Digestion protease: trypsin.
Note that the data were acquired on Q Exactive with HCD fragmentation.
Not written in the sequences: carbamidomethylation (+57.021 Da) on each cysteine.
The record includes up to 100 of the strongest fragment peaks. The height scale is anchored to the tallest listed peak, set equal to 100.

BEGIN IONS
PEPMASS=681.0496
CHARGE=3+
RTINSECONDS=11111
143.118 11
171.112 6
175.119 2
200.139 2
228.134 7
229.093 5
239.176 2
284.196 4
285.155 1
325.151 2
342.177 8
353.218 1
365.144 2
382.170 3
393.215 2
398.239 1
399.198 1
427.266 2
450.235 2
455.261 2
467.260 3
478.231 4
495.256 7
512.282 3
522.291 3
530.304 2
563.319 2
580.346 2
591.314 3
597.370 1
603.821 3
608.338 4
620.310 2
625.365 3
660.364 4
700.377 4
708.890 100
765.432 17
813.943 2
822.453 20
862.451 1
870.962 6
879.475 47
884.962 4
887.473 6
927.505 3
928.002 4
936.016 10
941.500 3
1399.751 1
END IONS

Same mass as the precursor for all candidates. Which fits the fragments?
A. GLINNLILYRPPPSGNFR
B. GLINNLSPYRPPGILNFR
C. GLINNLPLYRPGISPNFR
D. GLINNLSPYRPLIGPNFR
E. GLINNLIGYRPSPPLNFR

C. b and y ion matches: 11 for A, 11 for B, 16 for C, 11 for D and 12 for E.

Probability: 99%
Peak assignments: y12(2+) at 708.890, y15(2+) at 879.475, y14(2+) at 822.453, y13(2+) at 765.432, a2 at 143.118, y16(2+) at 936.016, int INN at 342.177, int IN at 228.134, b5-NH3 at 495.256, y8 at 887.473, y15-NH3(2+) at 870.962, b2 at 171.112, int NN at 229.093, b6-NH3 at 608.338, y11(2+) at 660.364, b3 at 284.196, y12-NH3(2+) at 700.377, y16-NH3(2+) iso1 at 928.002, y9(2+) at 522.291, b6 at 625.365, y10(2+) at 603.821, y16-NH3(2+) at 927.505, b5 at 512.282, y1 at 175.119, int LINN at 455.261, int IN-CO at 200.139, y5 at 620.310, int PLYR at 530.304, y14-NH3(2+) at 813.943, b4 at 398.239, a6 at 597.370, y12-NH3 at 1399.751